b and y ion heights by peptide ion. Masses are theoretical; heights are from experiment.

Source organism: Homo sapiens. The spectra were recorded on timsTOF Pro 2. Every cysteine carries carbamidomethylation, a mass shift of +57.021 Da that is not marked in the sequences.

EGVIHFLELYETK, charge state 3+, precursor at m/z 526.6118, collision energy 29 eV
536.2827 8 b5+
540.2664 45 y4+
590.3058 61 y9++
646.8479 100 y10++
653.3505 35 y5+
683.3511 32 b6+
696.3821 52 y11++
782.3931 40 y6+
796.4352 30 b7+
895.4771 39 y7+
1038.5619 31 b9+
1042.5455 36 y8+

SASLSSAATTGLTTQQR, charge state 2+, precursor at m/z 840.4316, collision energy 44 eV
246.1084 64 b3+
303.1775 54 y2+
359.1925 34 b4+
446.2245 48 b5+
532.2838 51 y4+
604.2937 13 b7+
633.3315 71 y5+
675.3308 36 b8+
746.4155 27 y6+
803.4370 42 y7+
904.4847 100 y8+
1005.5323 13 y9+
1076.5695 38 y10+
1147.6066 48 y11+
1234.6385 18 y12+
1321.6707 27 y13+

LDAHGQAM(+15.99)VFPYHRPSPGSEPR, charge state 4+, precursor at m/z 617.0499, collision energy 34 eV
272.1717 21 y2+
321.6639 15 y6++
420.6871 19 b8++
437.2143 16 b4+
470.2213 21 b9++
491.7569 19 y9++
494.2358 13 b5+
545.2678 14 y5+
560.2863 13 y10++
622.2944 22 b6+
641.8180 23 y11++
642.3206 15 y6+
690.3444 100 y12++
693.3315 27 b7+
729.3526 12 y7+
763.8786 18 y13++
813.4128 35 y14++
820.3936 9 b14++
826.4053 12 y8+
840.3669 24 b8+
886.9305 17 y15++
912.4359 10 b16++
922.4490 13 y16++
939.4353 24 b9+

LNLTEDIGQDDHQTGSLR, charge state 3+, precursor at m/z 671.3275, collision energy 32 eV
228.1343 62 b2+
375.2350 62 y3+
432.2565 44 y4+
442.2660 68 b4+
457.2279 48 y8++
533.3042 49 y5+
571.3086 31 b5+
607.2814 76 y11++
661.3628 44 y6+
663.8235 100 y12++
686.3356 31 b6+
721.3369 56 y13++
785.8582 28 y14++
798.4217 36 y7+
799.4196 22 b7+
836.3821 75 y15++
892.9241 50 y16++
913.4486 29 y8+
949.9456 39 y17++
1156.5342 23 y10+
1213.5557 24 y11+

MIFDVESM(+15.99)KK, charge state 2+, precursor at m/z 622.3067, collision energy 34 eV
245.1318 87 b2+
392.2002 79 b3+
507.2272 67 b4+
509.2752 76 y4+
638.3178 100 y5+
737.3862 71 y6+
852.4131 70 y7+
999.4816 77 y8+
1112.5657 37 y9+

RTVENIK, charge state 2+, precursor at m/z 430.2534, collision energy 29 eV
260.1969 11 y2+
357.2245 14 b3+
374.2398 8 y3+
486.2671 29 b4+
503.2824 5 y4+
600.3100 100 b5+
602.3508 12 y5+
703.3985 11 y6+
713.3940 26 b6+

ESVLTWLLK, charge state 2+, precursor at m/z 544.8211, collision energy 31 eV
373.2809 36 y3+
559.3602 21 y4+
660.4079 100 y5+
773.4920 33 y6+
872.5604 14 y7+
959.5924 24 y8+

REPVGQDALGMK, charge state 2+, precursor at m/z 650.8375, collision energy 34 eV
519.2960 100 y5+
782.3792 79 b7+
853.4163 82 b8+
966.5003 61 b9+
1023.5218 79 b10+

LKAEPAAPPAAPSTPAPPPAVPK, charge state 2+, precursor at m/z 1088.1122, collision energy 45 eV
244.1656 63 y2+
442.2660 76 b4+
681.3930 100 b7+
705.4294 77 y7+
1017.5728 69 b11+
1302.7052 47 b14+
1470.7952 40 b16+